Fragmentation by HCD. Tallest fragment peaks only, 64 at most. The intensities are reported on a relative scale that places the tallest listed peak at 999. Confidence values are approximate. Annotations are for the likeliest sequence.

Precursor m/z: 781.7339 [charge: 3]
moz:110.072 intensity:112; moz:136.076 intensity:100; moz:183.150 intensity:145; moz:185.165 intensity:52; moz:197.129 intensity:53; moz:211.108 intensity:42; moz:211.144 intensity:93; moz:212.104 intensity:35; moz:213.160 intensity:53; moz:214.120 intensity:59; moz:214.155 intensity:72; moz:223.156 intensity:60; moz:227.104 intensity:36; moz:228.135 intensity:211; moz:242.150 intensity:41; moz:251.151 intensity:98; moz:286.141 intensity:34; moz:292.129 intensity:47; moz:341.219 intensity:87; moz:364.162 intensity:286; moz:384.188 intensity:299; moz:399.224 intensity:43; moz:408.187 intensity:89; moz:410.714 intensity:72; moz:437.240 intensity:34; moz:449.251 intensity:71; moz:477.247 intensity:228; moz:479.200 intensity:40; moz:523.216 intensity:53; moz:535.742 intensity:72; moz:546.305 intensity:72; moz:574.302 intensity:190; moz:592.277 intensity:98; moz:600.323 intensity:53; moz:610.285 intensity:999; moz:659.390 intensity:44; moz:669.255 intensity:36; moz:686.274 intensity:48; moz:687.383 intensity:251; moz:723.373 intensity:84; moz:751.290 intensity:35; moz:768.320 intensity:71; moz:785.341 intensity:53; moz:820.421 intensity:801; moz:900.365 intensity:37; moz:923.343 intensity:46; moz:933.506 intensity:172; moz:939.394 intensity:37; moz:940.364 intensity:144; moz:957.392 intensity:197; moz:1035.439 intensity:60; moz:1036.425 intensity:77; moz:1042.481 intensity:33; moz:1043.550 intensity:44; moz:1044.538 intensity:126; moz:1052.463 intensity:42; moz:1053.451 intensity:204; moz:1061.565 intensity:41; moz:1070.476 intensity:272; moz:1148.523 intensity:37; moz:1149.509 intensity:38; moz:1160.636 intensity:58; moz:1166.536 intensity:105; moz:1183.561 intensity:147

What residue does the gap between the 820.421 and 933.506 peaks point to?
Spacing 113.085 -> leucine or isoleucine (L/I), residue mass 113.084.

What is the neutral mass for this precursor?
In daltons, 2342.180, from (m/z − 1.00728) × 3.

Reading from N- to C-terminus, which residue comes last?
D = aspartate.

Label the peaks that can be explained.
- imm. H, 110.072
- internal LP-28, 183.150
- internal LV-28, 185.165
- b2-17, 211.108
- internal LP, 211.144
- internal LV, 213.160
- internal NV, 214.120
- internal QL-28, 214.155
- internal HI-28, 223.156
- internal PE, 227.104
- b2, 228.135
- internal QL, 242.150
- internal HI, 251.151
- internal DGL, 286.141
- internal LVQ, 341.219
- internal PEH, 364.162
- y3, 384.188
- internal DGLL, 399.224
- y7(2+), 410.714
- internal PLPE, 437.240
- internal LPEH, 477.247
- internal PLPEH, 574.302
- y5-18, 592.277
- y5, 610.285
- b6, 686.274
- internal PLPEHI, 687.383
- y6, 723.373
- b7-17, 768.320
- b7, 785.341
- y7, 820.421
- b8, 900.365
- y8, 933.506
- b9-17, 940.364
- b9, 957.392
- a10, 1042.481
- y9-18, 1043.550
- y9-17, 1044.538
- b10-18, 1052.463
- b10-17, 1053.451
- y9, 1061.565
- b10, 1070.476
- y10, 1160.636
- b11-17, 1166.536
- b11, 1183.561

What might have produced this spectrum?
LNNDDNVDGLLVQLPLPEHID
P(correct): 0.99

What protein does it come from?
Bifunctional methylenetetrahydrofolate dehydrogenase/cyclohydrolase, mitochondrial (MTHFD2, P13995), residues 120 to 140.

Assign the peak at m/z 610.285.
The peak at m/z 610.285 belongs to y5, i.e. the last 5 residues (PEHID), charge 1+.